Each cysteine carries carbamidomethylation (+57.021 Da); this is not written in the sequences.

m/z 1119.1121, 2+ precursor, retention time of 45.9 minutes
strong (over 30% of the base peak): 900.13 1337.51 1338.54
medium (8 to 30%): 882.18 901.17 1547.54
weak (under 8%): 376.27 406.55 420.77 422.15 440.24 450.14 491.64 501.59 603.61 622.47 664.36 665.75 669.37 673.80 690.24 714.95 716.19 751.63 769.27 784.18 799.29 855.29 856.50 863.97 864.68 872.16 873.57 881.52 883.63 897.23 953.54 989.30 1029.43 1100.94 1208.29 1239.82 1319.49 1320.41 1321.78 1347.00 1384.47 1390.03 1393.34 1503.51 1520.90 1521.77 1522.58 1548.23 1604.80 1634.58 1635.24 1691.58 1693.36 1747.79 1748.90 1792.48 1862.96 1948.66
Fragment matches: {"y6": 716.19, "y9 +PSE": 1029.43, "y12 +PPN": 1337.51, "y12++": 669.37, "y14 +PI": 1547.54, "y15 +G": 1604.80, "y16 +S": 1691.58, "y18++ +LT": 953.54, "b7": 690.24, "b9 +PI": 900.13, "b12 +PPN": 1208.29, "b15 +PSE": 1521.77, "b16 +L": 1634.58, "b17 +L": 1747.79, "y12-H2O": 1319.49, "y12-NH3": 1320.41, "b8-H2O": 769.27, "b9-H2O": 882.18, "b15-H2O": 1503.51, "a9": 872.16, "b9 iso1": 901.17, "y12 iso1": 1338.54, "b15 iso1": 1522.58, "b17 iso1": 1748.90}
Best candidate: LFALTSGPIPPNPSELLNSNR
Estimated confidence: high, 99%
Modifications: none | Molecular formula: C100H161N27O31 | Monoisotopic mass: 2236.1852 Da | Matched intensity: 75% | Backbone bonds with an ion: 9 of 20 | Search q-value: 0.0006

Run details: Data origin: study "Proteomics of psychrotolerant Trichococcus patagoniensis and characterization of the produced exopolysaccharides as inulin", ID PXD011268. Sample: Trichococcus patagoniensis. Experimental condition: strain: DSM 18806T; material: cells; treatment: growth at 0 °C; extract: French press lysate, in-gel tryptic digest; fraction: gel slice d. The proteins underwent trypsin digestion. Instrument used: LTQ Orbitrap. Fragmentation used: CID. Fragments were measured at unit resolution, so match them within 0.5 m/z.